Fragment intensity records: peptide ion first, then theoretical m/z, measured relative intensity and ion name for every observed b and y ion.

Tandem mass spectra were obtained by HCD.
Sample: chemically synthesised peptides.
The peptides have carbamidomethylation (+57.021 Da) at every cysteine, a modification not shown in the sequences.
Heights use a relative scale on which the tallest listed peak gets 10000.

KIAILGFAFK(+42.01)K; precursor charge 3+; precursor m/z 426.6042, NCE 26
535.324 = 10000 y4, 464.287 = 7100 y3, 426.307 = 6699 b4, 596.413 = 6299 b6, 739.414 = 4399 y6, 317.218 = 2900 y2, 743.481 = 2400 b7, 682.392 = 1801 y5, 341.700 = 1300 y5++, 268.166 = 1200 y4++,
539.392 = 1100 b5, 232.647 = 400 y3++, 313.223 = 400 b3, 147.113 = 300 y1, 270.199 = 200 b5++, 298.710 = 200 b6++, 426.753 = 200 y7++, 814.519 = 200 b8, 852.498 = 200 y7, 242.186 = 100 b2

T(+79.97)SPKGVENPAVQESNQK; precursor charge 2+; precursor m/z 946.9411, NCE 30
812.918 = 10000 y15++, 1000.506 = 6201 y9, 856.434 = 4299 y16++, 733.348 = 3501 y6, 1399.681 = 3301 y13, 1114.549 = 2900 y10, 1243.591 = 2900 y11, 476.246 = 2400 y4, 1527.776 = 2300 y14, 605.289 = 1801 y5,
832.416 = 1700 y7, 1342.660 = 1100 y12, 764.392 = 1000 y14++, 389.214 = 900 y3, 903.453 = 600 y8, 275.171 = 500 y2, 147.113 = 300 y1

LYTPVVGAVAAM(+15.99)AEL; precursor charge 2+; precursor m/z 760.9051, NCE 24
378.202 = 10000 b3, 673.392 = 10000 b6, 277.155 = 8750 b2, 848.418 = 7500 y9, 900.519 = 7500 b9, 621.291 = 6875 y6, 801.451 = 6875 b8, 947.487 = 6875 y10, 574.324 = 6250 b5, 1143.608 = 5000 y12,
720.360 = 4375 y7, 332.182 = 3750 y3, 971.556 = 3750 b10, 1042.593 = 3750 b11, 479.217 = 3125 y4, 1260.666 = 3125 b13, 132.102 = 2500 y1, 261.145 = 2500 y2, 550.254 = 2500 y5, 1189.629 = 2500 b12,
730.413 = 1875 b7, 1389.708 = 1250 b14

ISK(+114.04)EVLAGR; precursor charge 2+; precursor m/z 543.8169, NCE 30
487.275 = 10000 y8++, 644.373 = 9302 y6, 443.759 = 6299 y7++, 515.330 = 5298 y5, 416.262 = 4700 y4, 973.543 = 4199 y8, 303.178 = 3401 y3, 886.510 = 3101 y7, 232.140 = 2000 y2, 443.261 = 1300 b3,
201.123 = 1100 b2, 671.372 = 1000 b5, 572.304 = 700 b4, 784.456 = 500 b6, 175.119 = 400 y1, 855.493 = 300 b7

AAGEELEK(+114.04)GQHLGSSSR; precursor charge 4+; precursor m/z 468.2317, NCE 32
493.237 = 10000 y5, 585.802 = 7700 y10++, 706.866 = 5801 y12++, 650.324 = 5498 y11++, 606.321 = 5400 y6, 464.733 = 4199 y9++, 771.387 = 3401 y13++, 143.081 = 3301 b2, 743.379 = 3301 y7, 372.193 = 3201 y7++,
928.460 = 2600 y9, 436.215 = 1300 y4, 576.615 = 800 y15+++, 349.183 = 700 y3, 471.580 = 700 y12+++, 600.294 = 700 y16+++, 871.438 = 700 y8, 632.799 = 600 b11++, 175.119 = 500 y1, 689.341 = 500 b12++,
557.608 = 400 y14+++, 200.103 = 300 b3, 262.151 = 300 y2, 329.146 = 300 b4, 458.188 = 300 b5, 500.241 = 300 b9++, 571.272 = 300 b6, 835.908 = 300 y14++, 864.419 = 300 y15++, 1170.597 = 300 y10,
390.871 = 200 y10+++, 514.594 = 200 y13+++, 565.936 = 100 b16+++